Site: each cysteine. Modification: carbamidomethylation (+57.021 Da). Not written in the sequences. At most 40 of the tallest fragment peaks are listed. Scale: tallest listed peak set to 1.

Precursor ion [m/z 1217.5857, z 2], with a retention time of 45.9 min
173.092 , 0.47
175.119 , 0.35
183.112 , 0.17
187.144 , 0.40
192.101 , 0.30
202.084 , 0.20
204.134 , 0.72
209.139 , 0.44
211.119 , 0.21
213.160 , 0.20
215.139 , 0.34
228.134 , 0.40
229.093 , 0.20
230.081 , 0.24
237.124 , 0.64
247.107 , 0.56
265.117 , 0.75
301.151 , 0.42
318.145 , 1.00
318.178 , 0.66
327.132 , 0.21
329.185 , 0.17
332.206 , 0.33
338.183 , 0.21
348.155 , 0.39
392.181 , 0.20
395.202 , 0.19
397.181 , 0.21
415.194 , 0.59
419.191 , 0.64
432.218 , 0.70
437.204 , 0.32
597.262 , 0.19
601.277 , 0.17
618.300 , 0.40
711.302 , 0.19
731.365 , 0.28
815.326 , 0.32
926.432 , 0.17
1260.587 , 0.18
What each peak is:
173.092	b2
187.144	int TL-CO
202.084	int NS
204.134	y2
213.160	int VL
215.139	int TL
228.134	int LN
229.093	int NN
237.124	int TY-CO
247.107	int TY-H2O
265.117	int TY
301.151	y3-NH3
318.145	b3-H2O
318.178	y3
329.185	int TLN
338.183	int TVH
395.202	int GTVH
415.194	y4-NH3
419.191	b4-H2O
432.218	y4
437.204	b4
601.277	y5-NH3
618.300	y5
1260.587	b12
Hits:
1. ATYTLNSDGTVHVLNETWNNGK: 90%
Elemental formula: C105H160N30O37; Theoretical neutral mass: 2433.1561 Da; Precursor error: +0.3 ppm; Intensity explained: 71%; Cleavages seen: 7 of 21; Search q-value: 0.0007; Neutral mass: 2433.157 Da; Residues the ladder does not order: A1-T2, Y3-T4, L5-H12, V13-T17, G21-K22

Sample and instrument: Digested with trypsin. Spectra were acquired by HCD fragmentation.